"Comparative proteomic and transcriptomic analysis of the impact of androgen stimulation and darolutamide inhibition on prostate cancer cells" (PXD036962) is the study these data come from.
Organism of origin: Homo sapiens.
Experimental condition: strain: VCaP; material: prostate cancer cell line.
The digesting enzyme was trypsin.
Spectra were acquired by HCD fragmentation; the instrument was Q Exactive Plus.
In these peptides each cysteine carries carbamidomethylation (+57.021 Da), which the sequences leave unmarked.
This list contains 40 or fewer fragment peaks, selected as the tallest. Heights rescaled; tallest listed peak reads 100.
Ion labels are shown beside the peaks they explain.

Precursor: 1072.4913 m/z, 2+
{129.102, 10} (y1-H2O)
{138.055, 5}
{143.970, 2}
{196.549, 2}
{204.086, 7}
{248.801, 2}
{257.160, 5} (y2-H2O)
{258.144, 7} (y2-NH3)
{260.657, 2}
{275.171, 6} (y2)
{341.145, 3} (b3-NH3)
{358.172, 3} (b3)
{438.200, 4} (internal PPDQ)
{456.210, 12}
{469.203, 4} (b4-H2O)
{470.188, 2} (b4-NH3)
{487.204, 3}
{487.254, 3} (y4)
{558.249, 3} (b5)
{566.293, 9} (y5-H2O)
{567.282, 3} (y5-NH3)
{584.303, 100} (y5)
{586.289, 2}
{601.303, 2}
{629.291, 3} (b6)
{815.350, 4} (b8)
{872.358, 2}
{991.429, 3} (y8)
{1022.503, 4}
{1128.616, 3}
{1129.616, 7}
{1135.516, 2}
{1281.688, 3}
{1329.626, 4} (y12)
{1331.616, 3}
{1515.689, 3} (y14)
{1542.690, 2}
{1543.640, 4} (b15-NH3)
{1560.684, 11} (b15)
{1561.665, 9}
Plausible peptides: {"NDKEAAGEGPALYEDPPDQK": 0.90}
Chemical formula: C91H138N24O36
Monoisotopic mass: 2142.9706 Da
Precursor error: -1.2 ppm
Explained intensity: 73%
Bonds covered: 8 of 19
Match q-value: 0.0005
Neutral mass: 2142.968 Da
Order not shown by the fragments: N1-K3, E4-A5, G7-E8, G9-L12, Y13-D15, P17-D18, Q19-K20